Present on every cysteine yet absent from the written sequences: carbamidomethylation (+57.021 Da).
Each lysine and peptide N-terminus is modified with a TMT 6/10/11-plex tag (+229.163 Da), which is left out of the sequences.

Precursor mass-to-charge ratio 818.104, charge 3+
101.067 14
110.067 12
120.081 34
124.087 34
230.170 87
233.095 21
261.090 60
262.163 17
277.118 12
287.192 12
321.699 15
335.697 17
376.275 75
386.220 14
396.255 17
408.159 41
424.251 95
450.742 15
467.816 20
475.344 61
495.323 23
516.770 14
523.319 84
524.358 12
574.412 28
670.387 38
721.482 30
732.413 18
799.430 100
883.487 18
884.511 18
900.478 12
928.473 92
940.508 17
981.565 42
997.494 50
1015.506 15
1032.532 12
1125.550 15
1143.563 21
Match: GHVFEESQVAGTPM(diox)FVVK
Certainty: 0.90
PTMs: dioxidation on M14
Theoretical neutral mass: 2451.2874 Da
Share of listed intensity explained: 84%
Cleavages seen: 14 of 17
Observed mass: 2451.290 Da
Order not fixed by the main ion series: V9-T12
Identified fragments:
120.081: imm F
230.170: tag ion
233.095: PM(diox)-CO internal
261.090: PM(diox) internal
262.163: b(3)++
277.118: FE internal
287.192: b(1)+
335.697: b(4)++
376.275: y(1)+
396.255: a(2)+
408.159: PM(diox)F internal
424.251: b(2)+
475.344: y(2)+
495.323: a(3)+
523.319: b(3)+
574.412: y(3)+
670.387: b(4)+
721.482: y(4)+
799.430: b(5)+
884.511: y(5)+
900.478: a(6)+
928.473: b(6)+
981.565: y(6)+
997.494: b(7)-H2O+
1015.506: b(7)+
1125.550: b(8)-H2O+
1143.563: b(8)+

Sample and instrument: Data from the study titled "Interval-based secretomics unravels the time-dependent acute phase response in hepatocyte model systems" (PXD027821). Species sampled: Homo sapiens. Sample details: material: secretome (cell culture supernatant). Protein digestion was performed with trypsin. Recorded on Q Exactive.